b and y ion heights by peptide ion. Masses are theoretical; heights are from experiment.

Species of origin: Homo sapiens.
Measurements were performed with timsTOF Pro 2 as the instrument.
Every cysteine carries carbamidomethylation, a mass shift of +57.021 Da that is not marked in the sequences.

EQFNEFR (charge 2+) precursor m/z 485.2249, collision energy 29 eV
x=258.1085 y=8 (b2)
x=322.1874 y=37 (y2)
x=405.1768 y=6 (b3)
x=451.2299 y=51 (y3)
x=565.2729 y=90 (y4)
x=712.3413 y=100 (y5)
x=840.3999 y=7 (y6)

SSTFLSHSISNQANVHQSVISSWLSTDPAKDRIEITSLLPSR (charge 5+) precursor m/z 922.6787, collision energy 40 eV
x=423.1874 y=32 (b4)
x=536.2715 y=30 (b5)
x=645.3097 y=26 (b12 2+)
x=672.4039 y=27 (y6)
x=847.3945 y=33 (b8)
x=848.4912 y=29 (y15 2+)
x=855.9133 y=47 (b16 2+)
x=906.0047 y=9 (y16 2+)
x=919.9426 y=50 (b17 2+)
x=956.5286 y=39 (y17 2+)
x=960.4785 y=25 (b9)
x=1000.0446 y=20 (y18 2+)
x=1047.5105 y=9 (b10)
x=1056.5865 y=9 (y19 2+)
x=1069.5349 y=21 (b20 2+)
x=1113.0509 y=100 (b21 2+)
x=1128.6624 y=22 (y10)
x=1156.5669 y=17 (b22 2+)
x=1161.5535 y=22 (b11)
x=1193.1422 y=21 (y21 2+)
x=1249.6066 y=9 (b23 2+)
x=1306.1486 y=49 (b24 2+)
x=1400.1885 y=9 (b26 2+)
x=1450.2798 y=64 (y26 2+)
x=1573.7605 y=9 (b15)

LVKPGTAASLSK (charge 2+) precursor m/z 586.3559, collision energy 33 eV
x=434.2609 y=22 (y4)
x=438.3075 y=33 (b4)
x=505.2980 y=59 (y5)
x=576.3351 y=21 (y6)
x=677.3828 y=39 (y7)
x=734.4043 y=78 (y8)
x=831.4570 y=100 (y9)
x=959.5520 y=38 (y10)

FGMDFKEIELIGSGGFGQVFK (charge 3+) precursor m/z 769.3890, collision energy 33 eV
x=393.2496 y=43 (y3)
x=492.2509 y=70 (y10 2+)
x=521.3082 y=36 (y4)
x=548.7929 y=66 (y11 2+)
x=549.2523 y=36 (b9 2+)
x=578.3297 y=88 (y5)
x=669.8563 y=31 (y13 2+)
x=725.3981 y=42 (y6)
x=839.4410 y=46 (y8)
x=855.3705 y=100 (b7)
x=893.4294 y=57 (b17 2+)
x=926.4730 y=43 (y9)
x=928.5013 y=60 (y17 2+)
x=968.4546 y=18 (b8)
x=983.4945 y=64 (y10)
x=1080.0458 y=60 (y20 2+)
x=1096.5786 y=55 (y11)
x=1097.4972 y=40 (b9)
x=1210.5813 y=60 (b10)

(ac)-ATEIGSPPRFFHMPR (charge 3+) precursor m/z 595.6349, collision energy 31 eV
x=344.1452 y=68 (b3)
x=495.7582 y=14 (y7 2+)
x=540.2711 y=56 (y4)
x=544.2845 y=70 (y8 2+)
x=592.8109 y=52 (y9 2+)
x=636.3270 y=13 (y10 2+)
x=664.8376 y=100 (y11 2+)
x=687.3395 y=44 (y5)
x=721.3797 y=96 (y12 2+)
x=785.9010 y=58 (y13 2+)
x=1184.6146 y=29 (y9)

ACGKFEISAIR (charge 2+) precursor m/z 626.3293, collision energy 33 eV
x=288.2030 y=98 (y2)
x=289.0965 y=83 (b3)
x=359.2401 y=72 (y3)
x=446.2722 y=21 (y4)
x=559.3562 y=36 (y5)
x=564.2599 y=100 (b5)
x=688.3988 y=38 (y6)
x=835.4672 y=55 (y7)
x=963.5622 y=48 (y8)
x=1020.5837 y=19 (y9)

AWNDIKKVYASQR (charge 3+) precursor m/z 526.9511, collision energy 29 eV
x=258.1237 y=34 (b2)
x=312.6586 y=26 (y5 2+)
x=390.2096 y=54 (y3)
x=426.2403 y=63 (y7 2+)
x=461.2467 y=72 (y4)
x=487.1936 y=51 (b4)
x=490.2878 y=59 (y8 2+)
x=546.8298 y=14 (y9 2+)
x=604.3433 y=66 (y10 2+)
x=624.3100 y=75 (y5)
x=638.8379 y=59 (b11 2+)
x=661.3647 y=68 (y11 2+)
x=723.3784 y=75 (y6)
x=754.4044 y=100 (y12 2+)
x=851.4734 y=57 (y7)
x=979.5684 y=16 (y8)
x=1092.6525 y=11 (y9)